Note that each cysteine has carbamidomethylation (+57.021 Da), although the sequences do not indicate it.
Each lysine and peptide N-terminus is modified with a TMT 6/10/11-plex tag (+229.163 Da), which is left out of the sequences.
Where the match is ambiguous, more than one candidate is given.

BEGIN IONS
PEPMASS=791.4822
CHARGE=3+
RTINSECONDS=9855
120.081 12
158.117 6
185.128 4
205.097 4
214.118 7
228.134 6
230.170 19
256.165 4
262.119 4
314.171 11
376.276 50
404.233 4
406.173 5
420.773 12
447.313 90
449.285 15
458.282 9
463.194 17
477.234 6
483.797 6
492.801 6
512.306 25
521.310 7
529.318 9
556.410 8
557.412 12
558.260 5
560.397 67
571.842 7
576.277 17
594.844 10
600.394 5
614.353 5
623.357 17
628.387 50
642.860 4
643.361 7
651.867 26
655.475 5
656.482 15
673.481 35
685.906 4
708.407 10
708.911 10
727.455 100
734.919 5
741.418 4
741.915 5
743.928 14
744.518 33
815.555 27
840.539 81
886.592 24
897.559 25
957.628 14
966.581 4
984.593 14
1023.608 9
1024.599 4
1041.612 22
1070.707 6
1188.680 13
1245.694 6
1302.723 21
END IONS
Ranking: {"LDAVVIGSGFGGLAAAAILAK": 0.99}
Modifications: only the fixed ones
Molecular formula: C104[13C]8H188N24[15N]2O29
Calculated mass: 2371.4245 Da
Bonds covered: 19 of 20
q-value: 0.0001
Source protein: All-trans-retinol 13,14-reductase (RETSAT, A0ABI7W0M5)
Location: 71-91
Order taken from the database: L1-D2
Peak labels:
- F immonium, 120.08
- internal LA, 185.13
- internal GF, 205.10
- internal AAA, 214.12
- internal GGL, 228.13
- tag ion, 230.17
- internal LAA, 256.17
- internal GFG, 262.12
- y1, 376.28
- y2, 447.31
- b2, 458.28
- b3, 529.32
- y3, 560.40
- a4, 600.39
- b4, 628.39
- y4, 673.48
- b5, 727.46
- y5, 744.52
- y6, 815.56
- b6, 840.54
- y7, 886.59
- b7, 897.56
- y8, 957.63
- b8-H2O, 966.58
- b8, 984.59
- b9-H2O, 1023.61
- b9, 1041.61
- y9, 1070.71
- b10, 1188.68
- b11, 1245.69
- b12, 1302.72

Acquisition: Taxonomy: Felis catus. The study profiles metabolic reprogramming in the kidneys of domestic cats with spontaneous chronic kidney disease, comparing healthy controls, early-stage (IRIS 1/2) and late-stage (IRIS 3/4) CKD. Renal cortex and medulla proteomes were measured with TMT 6-plex multiplexing, with pooled reference channels in every set, alongside serum metabolomics and tissue RNA-seq. Experimental condition: material: kidney medulla. Digestion protease: trypsin. The instrument used was Orbitrap Fusion Lumos.